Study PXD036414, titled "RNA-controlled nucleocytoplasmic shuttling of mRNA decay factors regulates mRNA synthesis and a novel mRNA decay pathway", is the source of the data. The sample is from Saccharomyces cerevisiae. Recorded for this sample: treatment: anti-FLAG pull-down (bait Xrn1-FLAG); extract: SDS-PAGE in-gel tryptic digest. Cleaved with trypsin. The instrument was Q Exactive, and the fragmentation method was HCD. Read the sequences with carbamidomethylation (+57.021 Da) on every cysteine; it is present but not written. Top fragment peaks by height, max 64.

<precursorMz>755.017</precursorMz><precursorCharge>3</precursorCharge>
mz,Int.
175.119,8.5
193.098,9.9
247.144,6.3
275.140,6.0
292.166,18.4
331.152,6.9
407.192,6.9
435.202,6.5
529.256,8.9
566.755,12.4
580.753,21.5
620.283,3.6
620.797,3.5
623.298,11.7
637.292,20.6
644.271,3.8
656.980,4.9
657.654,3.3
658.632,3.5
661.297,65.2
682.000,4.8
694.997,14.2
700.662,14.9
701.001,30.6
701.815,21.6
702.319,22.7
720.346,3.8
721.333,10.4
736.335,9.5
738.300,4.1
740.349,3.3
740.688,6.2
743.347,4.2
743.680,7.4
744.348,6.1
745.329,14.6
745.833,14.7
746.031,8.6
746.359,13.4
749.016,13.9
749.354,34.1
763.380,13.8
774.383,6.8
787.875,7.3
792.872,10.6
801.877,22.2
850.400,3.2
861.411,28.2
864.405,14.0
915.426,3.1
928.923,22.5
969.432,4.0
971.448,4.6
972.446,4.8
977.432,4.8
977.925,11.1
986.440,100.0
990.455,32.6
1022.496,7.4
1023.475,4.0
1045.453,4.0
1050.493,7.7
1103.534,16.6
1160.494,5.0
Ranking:
1. YKDESDREHLESLPEMER	0.99
Mods: none
Chemical formula: C94H147N27O36S
Monoisotopic mass: 2262.0223 Da
Share of listed intensity explained: 79%
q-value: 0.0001
Protein's organism: Saccharomyces cerevisiae
Identified fragments: 986.44 is y_16 2+; 661.30 is y_5; 749.35 is parent-H2O 3+ isotope; 990.46 is y_8; 701.00 is y_17 3+ isotope; 861.41 is y_7; 702.32 is b_11 2+ isotope; 928.92 is y_15 2+; 801.88 is b_13 2+; 701.82 is b_11 2+; 580.75 is b_9 2+; 637.29 is b_10 2+; 292.17 is b_2; 1103.53 is y_9; 700.66 is y_17 3+; 745.83 is b_12 2+ isotope; 745.33 is b_12 2+; 864.41 is y_14 2+; 749.02 is parent-H2O 3+; 763.38 is y_12 2+; 977.93 is y_16-NH3 2+; 792.87 is b_13-H2O 2+; 736.34 is b_12-H2O 2+; 175.12 is y_1; 1050.49 is y_17 2+; 331.15 is y_5 2+; 407.19 is b_3; 774.38 is y_6; 435.20 is y_3; 275.14 is b_2-NH3; 1160.49 is b_9; 972.45 is y_8-H2O; 977.43 is y_16-H2O 2+; 971.45 is b_16-H2O 2+; 738.30 is b_6; 644.27 is y_5-NH3; 620.80 is y_10 2+; 850.40 is b_14 2+